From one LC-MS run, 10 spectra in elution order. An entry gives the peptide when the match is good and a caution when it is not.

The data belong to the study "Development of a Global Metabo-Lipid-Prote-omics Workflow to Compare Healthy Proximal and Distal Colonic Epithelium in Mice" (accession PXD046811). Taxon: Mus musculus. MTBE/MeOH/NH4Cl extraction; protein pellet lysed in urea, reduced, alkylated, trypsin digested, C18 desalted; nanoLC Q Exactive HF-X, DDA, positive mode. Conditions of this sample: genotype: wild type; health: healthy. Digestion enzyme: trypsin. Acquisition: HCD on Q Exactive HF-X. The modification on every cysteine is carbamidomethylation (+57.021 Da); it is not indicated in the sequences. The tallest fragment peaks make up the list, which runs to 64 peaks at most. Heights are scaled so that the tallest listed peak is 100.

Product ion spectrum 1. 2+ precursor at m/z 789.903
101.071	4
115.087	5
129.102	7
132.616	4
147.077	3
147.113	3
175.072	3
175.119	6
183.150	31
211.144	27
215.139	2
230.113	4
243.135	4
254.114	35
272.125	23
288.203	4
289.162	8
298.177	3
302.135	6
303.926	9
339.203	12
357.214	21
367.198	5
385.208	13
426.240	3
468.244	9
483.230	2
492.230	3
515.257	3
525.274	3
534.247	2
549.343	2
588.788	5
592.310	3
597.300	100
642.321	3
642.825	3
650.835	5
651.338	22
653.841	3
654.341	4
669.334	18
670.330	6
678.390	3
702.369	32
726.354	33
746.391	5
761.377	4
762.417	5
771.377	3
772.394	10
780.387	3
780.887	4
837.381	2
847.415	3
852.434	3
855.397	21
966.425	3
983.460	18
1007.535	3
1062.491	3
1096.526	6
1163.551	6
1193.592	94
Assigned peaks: no ion series assigned
Putative IDs: unassigned

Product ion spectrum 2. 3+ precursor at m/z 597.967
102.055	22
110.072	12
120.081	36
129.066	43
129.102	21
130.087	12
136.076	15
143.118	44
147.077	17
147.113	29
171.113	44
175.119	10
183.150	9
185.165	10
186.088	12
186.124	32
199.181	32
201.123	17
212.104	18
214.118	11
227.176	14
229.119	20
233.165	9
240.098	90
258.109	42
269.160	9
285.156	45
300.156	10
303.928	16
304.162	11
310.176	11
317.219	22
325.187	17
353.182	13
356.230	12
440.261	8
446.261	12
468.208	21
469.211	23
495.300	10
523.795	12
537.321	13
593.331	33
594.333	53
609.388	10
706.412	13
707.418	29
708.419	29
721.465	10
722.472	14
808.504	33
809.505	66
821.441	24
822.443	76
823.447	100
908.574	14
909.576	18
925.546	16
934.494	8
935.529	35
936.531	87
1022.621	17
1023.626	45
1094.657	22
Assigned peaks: no ion series assigned
Putative IDs: none found

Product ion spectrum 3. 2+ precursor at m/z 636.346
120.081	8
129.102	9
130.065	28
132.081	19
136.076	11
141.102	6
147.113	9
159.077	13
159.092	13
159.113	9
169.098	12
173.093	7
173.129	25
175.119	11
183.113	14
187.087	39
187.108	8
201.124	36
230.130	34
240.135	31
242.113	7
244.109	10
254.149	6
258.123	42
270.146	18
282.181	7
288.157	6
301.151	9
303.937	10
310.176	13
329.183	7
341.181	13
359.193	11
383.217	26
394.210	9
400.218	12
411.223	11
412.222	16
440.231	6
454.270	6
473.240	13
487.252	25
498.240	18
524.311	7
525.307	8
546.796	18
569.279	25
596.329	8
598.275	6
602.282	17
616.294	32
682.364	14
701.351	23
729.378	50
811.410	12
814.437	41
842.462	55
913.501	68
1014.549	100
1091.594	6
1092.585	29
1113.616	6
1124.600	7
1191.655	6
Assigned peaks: no ion series assigned
Putative IDs: no peptide assigned
A peptide near this m/z would explain some peaks: AWTVLVEYYK [z=2] - y1 at 147.113, b2 at 258.123, y2 at 310.176, y3 at 473.240, y4 at 602.282, y5 at 701.351, y6 at 814.437, y7 at 913.501, y8 at 1014.549

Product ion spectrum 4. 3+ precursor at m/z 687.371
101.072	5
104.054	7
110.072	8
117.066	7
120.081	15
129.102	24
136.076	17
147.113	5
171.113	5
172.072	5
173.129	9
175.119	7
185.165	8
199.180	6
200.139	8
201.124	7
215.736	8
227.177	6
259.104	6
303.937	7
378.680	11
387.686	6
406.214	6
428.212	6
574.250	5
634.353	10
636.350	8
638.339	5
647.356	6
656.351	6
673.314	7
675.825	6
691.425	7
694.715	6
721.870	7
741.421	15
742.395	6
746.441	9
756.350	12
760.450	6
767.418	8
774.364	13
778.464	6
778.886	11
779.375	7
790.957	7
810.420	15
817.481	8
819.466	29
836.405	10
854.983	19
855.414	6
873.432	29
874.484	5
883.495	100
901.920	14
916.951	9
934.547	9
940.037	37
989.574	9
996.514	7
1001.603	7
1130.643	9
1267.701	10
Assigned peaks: no ion series assigned
Putative IDs: unassigned

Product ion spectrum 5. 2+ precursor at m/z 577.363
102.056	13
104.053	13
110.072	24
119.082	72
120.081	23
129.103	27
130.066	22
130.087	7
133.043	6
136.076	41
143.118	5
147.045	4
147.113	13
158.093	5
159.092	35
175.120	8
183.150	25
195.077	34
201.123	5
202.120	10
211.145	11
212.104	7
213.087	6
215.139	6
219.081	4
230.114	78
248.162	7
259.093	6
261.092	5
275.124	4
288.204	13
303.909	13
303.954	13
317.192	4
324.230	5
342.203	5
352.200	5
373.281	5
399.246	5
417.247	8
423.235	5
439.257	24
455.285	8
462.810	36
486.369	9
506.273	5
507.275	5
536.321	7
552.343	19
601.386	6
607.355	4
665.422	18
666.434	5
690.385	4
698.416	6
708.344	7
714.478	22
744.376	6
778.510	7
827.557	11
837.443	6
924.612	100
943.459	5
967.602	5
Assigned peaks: y1 +K at 147.113, y3 +LL at 373.281, y4 +I at 486.369, y5 +D at 601.386, y6 +L at 714.478, y7 +I at 827.557, y8 +P at 924.612, y8 2+ at 462.810, b2 +TQ at 230.114, y1-H2O at 129.103, y1-NH3 at 130.087, b2-H2O at 212.104, b2-NH3 at 213.087, a2 at 202.120, internal-PIL at 324.230, internal-ILD at 342.203, internal-PILD at 439.257, internal-ILDI at 455.285, internal-PILDI at 552.343, internal-PILDIL at 665.422
Putative IDs:
1. TQPILDILLK: high, 95%
Species: Mus musculus
Order not fixed by the main ion series: T1-Q2

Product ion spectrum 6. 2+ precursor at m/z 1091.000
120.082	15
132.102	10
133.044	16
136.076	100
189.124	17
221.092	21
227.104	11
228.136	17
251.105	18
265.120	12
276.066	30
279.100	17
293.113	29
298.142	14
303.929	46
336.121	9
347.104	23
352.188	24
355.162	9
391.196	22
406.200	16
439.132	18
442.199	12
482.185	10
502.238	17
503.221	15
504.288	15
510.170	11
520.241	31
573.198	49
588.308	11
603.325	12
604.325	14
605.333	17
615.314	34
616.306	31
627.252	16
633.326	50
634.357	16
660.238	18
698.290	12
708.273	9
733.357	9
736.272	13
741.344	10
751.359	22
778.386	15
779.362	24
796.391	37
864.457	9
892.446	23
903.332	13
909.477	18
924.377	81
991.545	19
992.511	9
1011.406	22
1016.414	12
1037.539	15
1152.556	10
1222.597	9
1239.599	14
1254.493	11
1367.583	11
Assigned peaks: no ion series assigned
Putative IDs: no confident match

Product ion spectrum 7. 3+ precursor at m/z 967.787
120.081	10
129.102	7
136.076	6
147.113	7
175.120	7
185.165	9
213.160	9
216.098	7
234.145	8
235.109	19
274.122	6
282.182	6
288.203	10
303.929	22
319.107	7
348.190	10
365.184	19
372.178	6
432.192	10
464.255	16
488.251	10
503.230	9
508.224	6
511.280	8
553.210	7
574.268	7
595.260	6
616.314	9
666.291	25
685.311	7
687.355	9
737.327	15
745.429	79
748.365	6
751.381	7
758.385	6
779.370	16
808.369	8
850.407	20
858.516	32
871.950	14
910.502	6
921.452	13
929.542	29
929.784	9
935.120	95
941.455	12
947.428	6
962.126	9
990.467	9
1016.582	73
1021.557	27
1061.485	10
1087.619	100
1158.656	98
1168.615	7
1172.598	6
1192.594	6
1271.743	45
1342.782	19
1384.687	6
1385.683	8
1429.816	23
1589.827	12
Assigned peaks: no ion series assigned
Putative IDs: unidentified

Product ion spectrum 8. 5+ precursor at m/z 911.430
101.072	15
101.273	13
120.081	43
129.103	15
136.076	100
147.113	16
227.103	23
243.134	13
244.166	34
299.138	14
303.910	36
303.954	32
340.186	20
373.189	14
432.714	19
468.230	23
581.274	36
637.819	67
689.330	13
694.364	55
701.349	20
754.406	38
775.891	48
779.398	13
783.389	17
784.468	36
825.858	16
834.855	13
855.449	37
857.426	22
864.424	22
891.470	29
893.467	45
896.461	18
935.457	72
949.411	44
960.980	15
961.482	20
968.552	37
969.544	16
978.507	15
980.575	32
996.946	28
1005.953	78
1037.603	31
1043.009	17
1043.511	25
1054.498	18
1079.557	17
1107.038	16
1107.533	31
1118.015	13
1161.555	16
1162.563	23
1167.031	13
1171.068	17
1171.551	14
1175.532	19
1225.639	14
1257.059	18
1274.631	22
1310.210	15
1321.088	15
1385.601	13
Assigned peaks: no ion series assigned
Putative IDs: unidentified

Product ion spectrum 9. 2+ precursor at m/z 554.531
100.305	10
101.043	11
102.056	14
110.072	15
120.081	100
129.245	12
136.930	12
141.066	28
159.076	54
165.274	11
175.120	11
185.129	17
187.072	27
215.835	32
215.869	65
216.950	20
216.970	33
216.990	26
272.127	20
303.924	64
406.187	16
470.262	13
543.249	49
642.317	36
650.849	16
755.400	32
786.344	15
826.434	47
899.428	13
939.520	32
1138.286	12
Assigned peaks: no ion series assigned
Putative IDs: no reliable match

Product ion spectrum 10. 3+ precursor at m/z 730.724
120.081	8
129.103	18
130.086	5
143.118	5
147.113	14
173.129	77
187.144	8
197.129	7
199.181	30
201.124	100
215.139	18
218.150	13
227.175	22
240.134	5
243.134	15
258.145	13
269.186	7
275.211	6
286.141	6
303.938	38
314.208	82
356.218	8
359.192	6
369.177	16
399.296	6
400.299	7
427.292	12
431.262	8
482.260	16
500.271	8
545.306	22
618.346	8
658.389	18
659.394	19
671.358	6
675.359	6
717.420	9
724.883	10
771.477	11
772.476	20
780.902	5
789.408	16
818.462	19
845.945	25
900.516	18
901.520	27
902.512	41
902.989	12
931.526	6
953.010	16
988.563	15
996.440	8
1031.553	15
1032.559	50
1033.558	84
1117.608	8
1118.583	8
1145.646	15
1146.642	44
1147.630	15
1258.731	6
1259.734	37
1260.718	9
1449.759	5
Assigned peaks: no ion series assigned
Putative IDs: unknown
A peptide near this m/z would explain some peaks: TVLIMELINNVAK [z=2] - y1 at 147.113, b2 at 201.124, y2 at 218.150, b3 at 314.208, b4 at 427.292, y4 at 431.262, y5 at 545.306, y6 at 658.389, y7 at 771.477, y8 at 900.516, y9 at 1031.553